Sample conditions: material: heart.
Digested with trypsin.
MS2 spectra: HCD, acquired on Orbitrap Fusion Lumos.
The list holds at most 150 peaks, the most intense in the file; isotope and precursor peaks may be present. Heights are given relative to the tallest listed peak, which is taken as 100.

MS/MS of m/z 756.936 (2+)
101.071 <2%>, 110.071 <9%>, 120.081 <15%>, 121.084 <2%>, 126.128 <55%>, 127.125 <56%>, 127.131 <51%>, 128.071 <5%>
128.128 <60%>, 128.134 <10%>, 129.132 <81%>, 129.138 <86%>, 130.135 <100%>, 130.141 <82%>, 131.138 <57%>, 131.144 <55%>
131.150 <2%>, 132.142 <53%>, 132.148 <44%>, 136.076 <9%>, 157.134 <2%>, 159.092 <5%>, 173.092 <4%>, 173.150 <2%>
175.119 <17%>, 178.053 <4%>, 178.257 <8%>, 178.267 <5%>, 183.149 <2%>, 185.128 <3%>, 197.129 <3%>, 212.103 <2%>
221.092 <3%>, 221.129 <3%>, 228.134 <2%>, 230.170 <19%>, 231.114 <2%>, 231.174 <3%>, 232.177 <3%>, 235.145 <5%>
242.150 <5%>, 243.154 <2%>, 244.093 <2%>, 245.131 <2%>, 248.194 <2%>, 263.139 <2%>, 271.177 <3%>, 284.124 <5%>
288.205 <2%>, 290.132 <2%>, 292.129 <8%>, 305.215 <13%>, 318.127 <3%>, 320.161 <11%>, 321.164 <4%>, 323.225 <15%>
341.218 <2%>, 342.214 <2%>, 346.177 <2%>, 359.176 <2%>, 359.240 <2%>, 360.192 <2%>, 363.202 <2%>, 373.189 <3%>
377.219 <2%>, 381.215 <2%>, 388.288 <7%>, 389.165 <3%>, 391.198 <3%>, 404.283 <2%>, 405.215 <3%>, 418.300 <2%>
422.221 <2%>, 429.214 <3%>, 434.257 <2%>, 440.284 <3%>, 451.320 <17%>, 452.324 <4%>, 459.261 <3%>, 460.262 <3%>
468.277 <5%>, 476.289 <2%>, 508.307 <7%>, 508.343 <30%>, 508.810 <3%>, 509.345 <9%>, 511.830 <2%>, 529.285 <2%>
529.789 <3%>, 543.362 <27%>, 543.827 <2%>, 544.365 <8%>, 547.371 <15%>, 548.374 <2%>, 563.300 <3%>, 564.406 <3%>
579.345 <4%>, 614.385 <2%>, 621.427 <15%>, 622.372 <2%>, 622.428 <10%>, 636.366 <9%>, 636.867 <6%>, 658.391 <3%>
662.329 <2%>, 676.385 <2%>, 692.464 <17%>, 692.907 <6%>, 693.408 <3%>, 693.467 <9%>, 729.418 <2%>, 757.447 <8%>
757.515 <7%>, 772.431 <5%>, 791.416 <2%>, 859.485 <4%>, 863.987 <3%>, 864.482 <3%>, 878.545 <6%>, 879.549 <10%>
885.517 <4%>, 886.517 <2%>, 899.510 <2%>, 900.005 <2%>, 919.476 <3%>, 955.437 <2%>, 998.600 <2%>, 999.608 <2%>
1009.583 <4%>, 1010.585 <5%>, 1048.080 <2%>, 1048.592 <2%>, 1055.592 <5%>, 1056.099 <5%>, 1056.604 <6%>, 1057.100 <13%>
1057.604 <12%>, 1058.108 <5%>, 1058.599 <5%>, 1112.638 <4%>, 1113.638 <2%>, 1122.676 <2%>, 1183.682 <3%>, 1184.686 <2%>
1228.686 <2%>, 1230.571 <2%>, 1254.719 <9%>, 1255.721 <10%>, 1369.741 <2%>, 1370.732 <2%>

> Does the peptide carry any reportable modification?
Yes - a TMTpro tag on K11.

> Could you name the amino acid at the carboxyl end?
Lysine (K).

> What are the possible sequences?
VYGALMWALGK[TMTpro] (near certain)

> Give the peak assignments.
reporter at 126.128 | reporter at 127.125 | reporter at 127.131 | reporter at 128.128 | reporter at 128.134 | reporter at 129.132 | reporter at 129.138 | reporter at 130.135 | reporter at 130.141 | reporter at 131.138 | reporter at 131.144 | reporter at 131.150 | reporter at 132.142 | reporter at 132.148 | imm. Y at 136.076 | imm. W at 159.092 | a2 at 235.145 | int(GAL) at 242.150 | int(GAL) isotope at 243.154 | b2-H2O at 245.131 | b2 at 263.139 | int(YGA) at 292.129 | intact tag at 305.215 | b3 at 320.161 | b3 isotope at 321.164 | a4 at 363.202 | b4-H2O at 373.189 | int(MWA) at 389.165 | b4 at 391.198 | int(YGAL) at 405.215 | y1 at 451.320 | y1 isotope at 452.324 | y2 at 508.343 | y2 isotope at 509.345 | y3 at 621.427 | y3 isotope at 622.428 | y4 at 692.464 | y4 isotope at 693.467 | y5 at 878.545 | y6 at 1009.583 | y6 isotope at 1010.585 | y7 at 1122.676

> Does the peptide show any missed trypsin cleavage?
No site was missed.

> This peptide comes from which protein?
EH domain-containing protein 2 (Ehd2, Q8BH64), residues 232 to 242.

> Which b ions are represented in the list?
b2, b3 and b4.